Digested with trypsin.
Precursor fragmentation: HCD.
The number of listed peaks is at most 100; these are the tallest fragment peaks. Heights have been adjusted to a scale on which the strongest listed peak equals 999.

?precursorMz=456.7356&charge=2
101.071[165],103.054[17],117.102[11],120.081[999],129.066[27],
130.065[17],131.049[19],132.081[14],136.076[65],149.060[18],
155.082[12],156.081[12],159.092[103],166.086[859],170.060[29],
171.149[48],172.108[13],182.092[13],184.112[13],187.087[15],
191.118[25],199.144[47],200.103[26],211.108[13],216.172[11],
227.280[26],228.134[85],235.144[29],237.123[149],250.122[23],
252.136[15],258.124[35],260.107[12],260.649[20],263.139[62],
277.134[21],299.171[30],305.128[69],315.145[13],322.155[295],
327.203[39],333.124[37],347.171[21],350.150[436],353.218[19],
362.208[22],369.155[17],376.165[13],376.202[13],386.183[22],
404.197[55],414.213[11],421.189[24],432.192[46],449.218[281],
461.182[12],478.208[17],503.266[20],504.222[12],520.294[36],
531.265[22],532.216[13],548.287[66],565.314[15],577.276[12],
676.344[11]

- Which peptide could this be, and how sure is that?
  WYVVQAF
Probability: 95%

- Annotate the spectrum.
  101.071  imm. Q
120.081  imm. F
136.076  imm. Y
159.092  imm. W
166.086  y1
171.149  int VV-28
172.108  int QA-28
199.144  int VV
200.103  int QA
228.134  int VQ
235.144  int YV-28
237.123  y2
263.139  int YV
299.171  int VQA
322.155  a2
327.203  int VVQ
347.171  y3-18
350.150  b2
362.208  int YVV
449.218  b3
520.294  a4
548.287  b4
676.344  b5

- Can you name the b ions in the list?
  b2, b3, b4 and b5.